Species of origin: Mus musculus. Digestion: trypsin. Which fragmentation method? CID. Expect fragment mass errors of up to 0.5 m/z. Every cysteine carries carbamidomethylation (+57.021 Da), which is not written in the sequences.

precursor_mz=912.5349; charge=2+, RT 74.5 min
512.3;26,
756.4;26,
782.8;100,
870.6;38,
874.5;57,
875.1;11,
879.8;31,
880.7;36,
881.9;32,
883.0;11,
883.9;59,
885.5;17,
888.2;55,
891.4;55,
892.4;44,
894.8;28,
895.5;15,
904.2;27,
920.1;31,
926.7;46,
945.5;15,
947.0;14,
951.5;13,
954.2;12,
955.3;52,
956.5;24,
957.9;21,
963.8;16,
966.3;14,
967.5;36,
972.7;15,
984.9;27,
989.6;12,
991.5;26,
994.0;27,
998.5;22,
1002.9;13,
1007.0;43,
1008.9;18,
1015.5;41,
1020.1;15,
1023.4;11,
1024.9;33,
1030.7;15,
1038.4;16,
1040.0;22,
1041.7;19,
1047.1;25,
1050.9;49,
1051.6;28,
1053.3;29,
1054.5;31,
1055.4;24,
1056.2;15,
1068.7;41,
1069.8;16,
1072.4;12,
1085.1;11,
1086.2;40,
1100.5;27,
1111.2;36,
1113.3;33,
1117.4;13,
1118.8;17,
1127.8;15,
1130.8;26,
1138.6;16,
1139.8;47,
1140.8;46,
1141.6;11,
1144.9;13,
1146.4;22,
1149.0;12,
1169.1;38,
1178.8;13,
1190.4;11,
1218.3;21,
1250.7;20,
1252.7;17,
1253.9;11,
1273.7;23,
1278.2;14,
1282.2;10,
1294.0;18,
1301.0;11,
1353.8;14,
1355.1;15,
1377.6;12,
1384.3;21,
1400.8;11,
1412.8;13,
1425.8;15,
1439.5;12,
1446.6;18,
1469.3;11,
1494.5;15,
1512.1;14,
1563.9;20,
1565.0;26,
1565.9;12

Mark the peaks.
{"y4": 512.3, "y8": 955.3, "y9": 1068.7, "y10": 1139.8, "y11": 1252.7, "y12": 1353.8, "y14": 1563.9, "y14++": 782.8, "b7": 756.4, "y8 isotope": 956.5, "y9 isotope": 1069.8, "y11 isotope": 1253.9}

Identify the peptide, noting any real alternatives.
M[Oxidation]IPITLALDNTLFLVK[Label:13C(6)]
Match probability: 0.98

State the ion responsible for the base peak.
The m/z 782.8 peak is y14++, meaning the last 14 residues (PITLALDNTLFLVK), charge 2+.